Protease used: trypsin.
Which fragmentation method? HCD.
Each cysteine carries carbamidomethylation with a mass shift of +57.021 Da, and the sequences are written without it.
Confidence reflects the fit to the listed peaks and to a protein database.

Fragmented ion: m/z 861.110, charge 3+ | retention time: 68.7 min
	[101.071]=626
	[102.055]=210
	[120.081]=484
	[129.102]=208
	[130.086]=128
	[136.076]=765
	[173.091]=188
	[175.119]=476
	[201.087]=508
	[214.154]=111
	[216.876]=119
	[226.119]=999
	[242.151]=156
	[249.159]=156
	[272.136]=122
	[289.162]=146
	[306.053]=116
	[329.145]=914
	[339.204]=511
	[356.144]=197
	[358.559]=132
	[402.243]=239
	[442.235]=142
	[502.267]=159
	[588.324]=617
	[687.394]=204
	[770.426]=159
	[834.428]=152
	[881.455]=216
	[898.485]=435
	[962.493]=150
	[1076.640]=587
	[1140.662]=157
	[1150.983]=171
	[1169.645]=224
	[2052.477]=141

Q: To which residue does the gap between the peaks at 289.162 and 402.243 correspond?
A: The separation is 113.081, consistent with leucine or isoleucine (L/I) at residue mass 113.084.

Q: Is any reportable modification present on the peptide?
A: Yes. The peptide carries the following: oxidation on M16.

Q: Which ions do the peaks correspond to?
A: y1 175.119 | y2 289.162 | y3 402.243 | y4 588.324 | y5 687.394 | y6 834.428 | y7 962.493 | b2 201.087 | b3 329.145 | y2-NH3 272.136 | y6-CH4SO 770.426 | y7-CH4SO 898.485 | y10-CH4SO 1169.645 | a2 173.091 | int QL-CO 214.154 | int PQ 226.119 | int QL 242.151 | int QLP 339.204 | int PQIY 502.267 | immonium Q 101.071 | immonium E 102.055 | immonium Y 136.076

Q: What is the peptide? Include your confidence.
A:
* AEQLPQIYYIEGTLQM(ox)VWINR (prob. 0.99)

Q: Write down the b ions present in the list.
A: b2 and b3.

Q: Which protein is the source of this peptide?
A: Zona pellucida-binding protein 1 (ZPBP, Q9BS86), residues 281 to 301.

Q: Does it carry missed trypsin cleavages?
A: Missed sites: 0.